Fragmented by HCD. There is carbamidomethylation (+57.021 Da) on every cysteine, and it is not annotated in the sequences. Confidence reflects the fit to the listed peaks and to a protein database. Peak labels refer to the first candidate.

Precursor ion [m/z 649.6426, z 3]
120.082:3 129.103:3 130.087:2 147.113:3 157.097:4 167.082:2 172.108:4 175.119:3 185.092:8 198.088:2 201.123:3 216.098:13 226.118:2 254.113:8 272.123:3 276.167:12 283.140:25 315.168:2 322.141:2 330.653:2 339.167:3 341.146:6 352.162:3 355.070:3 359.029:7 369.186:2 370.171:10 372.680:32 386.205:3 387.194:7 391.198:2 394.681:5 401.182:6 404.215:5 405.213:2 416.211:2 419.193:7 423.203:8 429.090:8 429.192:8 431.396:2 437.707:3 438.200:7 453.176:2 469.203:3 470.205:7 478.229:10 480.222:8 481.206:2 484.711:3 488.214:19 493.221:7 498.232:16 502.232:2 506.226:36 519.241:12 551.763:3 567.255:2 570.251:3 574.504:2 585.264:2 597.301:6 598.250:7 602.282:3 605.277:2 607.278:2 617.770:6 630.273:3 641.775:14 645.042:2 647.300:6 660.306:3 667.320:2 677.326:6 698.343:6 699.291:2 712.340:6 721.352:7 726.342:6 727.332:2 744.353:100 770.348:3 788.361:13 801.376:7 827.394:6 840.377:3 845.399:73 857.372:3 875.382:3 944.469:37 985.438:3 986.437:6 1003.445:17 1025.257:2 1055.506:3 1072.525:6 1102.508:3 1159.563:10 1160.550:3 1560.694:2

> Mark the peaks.
147.113 → y1
404.215 → y3
519.241 → y4
647.300 → y5
744.353 → y6
372.680 → y6^2+
845.399 → y7
423.203 → y7^2+
944.469 → y8
1072.525 → y9
1159.563 → y10
721.352 → y13^2+
185.092 → b2
272.123 → b3
419.193 → b4
506.226 → b5
660.306 → b7
788.361 → b8
875.382 → b9
1003.445 → b10
1102.508 → b11
129.103 → y1-18
130.087 → y1-17
386.205 → y3-18
387.194 → y3-17
630.273 → y5-17
726.342 → y6-18
727.332 → y6-17
827.394 → y7-18
1055.506 → y9-17
712.340 → y13-18^2+
167.082 → b2-18
254.113 → b3-18
401.182 → b4-18
488.214 → b5-18
585.264 → b6-18
770.348 → b8-18
857.372 → b9-18
985.438 → b10-18
986.437 → b10-17
157.097 → a2
391.198 → a4
478.229 → a5
198.088 → QS-18 internal
201.123 → VT internal
216.098 → QS internal
226.118 → PQ internal
283.140 → PGQ internal
315.168 → SQV internal
322.141 → SSF internal
341.146 → PQD internal
370.171 → SPGQ internal
416.211 → SQVT internal
469.203 → PQDQ internal
498.232 → PGQSQ internal
597.301 → PGQSQV internal
598.250 → PQDQE internal
120.082 → imm(F)

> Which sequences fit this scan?
* PSSFSPGQSQVTPQDQEK, probability 0.99

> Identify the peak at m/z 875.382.
The annotation at m/z 875.382 is b9, which stands for the first 9 residues (PSSFSPGQS), charge 1+.

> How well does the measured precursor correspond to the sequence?
The error is +2.2 ppm, given a calculated m/z of 649.6412.

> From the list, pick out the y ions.
y1, y3, y4, y5, y6, y7, y8, y9, y10 and y13.